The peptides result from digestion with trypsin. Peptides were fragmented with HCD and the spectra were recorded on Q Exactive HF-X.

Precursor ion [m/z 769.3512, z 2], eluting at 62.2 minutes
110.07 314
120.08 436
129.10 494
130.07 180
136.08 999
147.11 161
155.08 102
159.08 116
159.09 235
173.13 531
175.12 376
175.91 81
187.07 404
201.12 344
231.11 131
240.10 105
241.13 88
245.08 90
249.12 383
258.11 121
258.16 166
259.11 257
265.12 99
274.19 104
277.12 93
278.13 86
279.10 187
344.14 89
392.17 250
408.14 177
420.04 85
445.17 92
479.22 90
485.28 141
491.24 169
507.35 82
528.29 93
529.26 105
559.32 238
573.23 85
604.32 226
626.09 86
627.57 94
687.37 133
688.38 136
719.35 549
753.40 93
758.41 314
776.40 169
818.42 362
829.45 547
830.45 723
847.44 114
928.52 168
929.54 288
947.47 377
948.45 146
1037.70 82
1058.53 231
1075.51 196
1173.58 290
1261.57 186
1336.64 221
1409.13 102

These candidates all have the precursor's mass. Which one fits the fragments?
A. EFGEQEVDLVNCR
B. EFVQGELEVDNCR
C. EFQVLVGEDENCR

A fits best. The b and y ion matches total 11 for A, 5 for B and 5 for C.

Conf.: 99%
Peak annotations: {"719.35": "y6", "120.08": "immonium F", "249.12": "a2", "947.47": "y8", "175.12": "y1", "818.42": "y7", "259.11": "b2-18", "392.17": "y3", "604.32": "y5", "1075.51": "y9", "1261.57": "y11", "491.24": "y4", "529.26": "y9-18^2", "277.12": "b2", "445.17": "b4-18", "344.14": "internal EVD", "278.13": "y2", "573.23": "b5-18"}
Likely interfering peptide: SLYDEVAAQGEVVR/2 at m/z 768.39, with b2 201.12, y2 274.19, b4 479.22, y5 559.32, y6 687.37, y7 758.41, y8 829.45, y9 928.52